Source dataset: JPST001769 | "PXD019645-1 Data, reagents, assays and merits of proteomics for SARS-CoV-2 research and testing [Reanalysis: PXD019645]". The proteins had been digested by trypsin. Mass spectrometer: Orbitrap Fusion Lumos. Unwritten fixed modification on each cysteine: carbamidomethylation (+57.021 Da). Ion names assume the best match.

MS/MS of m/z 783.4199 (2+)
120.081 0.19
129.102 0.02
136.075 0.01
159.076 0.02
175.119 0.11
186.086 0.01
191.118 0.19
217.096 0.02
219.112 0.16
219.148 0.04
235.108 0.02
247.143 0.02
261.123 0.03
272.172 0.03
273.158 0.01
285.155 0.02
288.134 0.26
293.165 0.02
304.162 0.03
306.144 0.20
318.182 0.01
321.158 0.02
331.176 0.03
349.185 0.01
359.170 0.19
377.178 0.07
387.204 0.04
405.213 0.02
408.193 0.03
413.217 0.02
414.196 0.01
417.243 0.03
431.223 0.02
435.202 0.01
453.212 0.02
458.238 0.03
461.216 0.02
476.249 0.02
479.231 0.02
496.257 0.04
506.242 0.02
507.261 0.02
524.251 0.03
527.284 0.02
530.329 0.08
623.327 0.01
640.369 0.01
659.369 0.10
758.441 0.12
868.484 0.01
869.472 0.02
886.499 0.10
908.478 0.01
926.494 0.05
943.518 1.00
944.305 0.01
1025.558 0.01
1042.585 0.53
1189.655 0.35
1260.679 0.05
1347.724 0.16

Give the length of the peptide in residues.
14 residues in total.

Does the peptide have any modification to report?
No, none.

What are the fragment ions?
175.119 y1; 304.162 y2; 417.243 y3; 530.329 y4; 659.369 y5; 758.441 y6; 886.499 y7; 943.518 y8; 1042.585 y9; 1189.655 y10; 1260.679 y11; 1347.724 y12; 219.112 b2; 306.144 b3; 377.178 b4; 524.251 b5; 868.484 y7-H2O; 869.472 y7-NH3; 926.494 y8-NH3; 1025.558 y9-NH3; 288.134 b3-H2O; 359.170 b4-H2O; 506.242 b5-H2O; 191.118 a2; 349.185 a4; 496.257 a5; 159.076 int SA; 186.086 int GQ; 217.096 int FS-H2O; 219.148 int FV-CO; 235.108 int FS; 247.143 int FV; 285.155 int VGQ; 318.182 int AFV; 405.213 int SAFV; 414.196 int GQVE; 453.212 int FSAF; 120.081 imm. F

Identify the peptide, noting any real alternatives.
AFSAFVGQVELLER (very strong)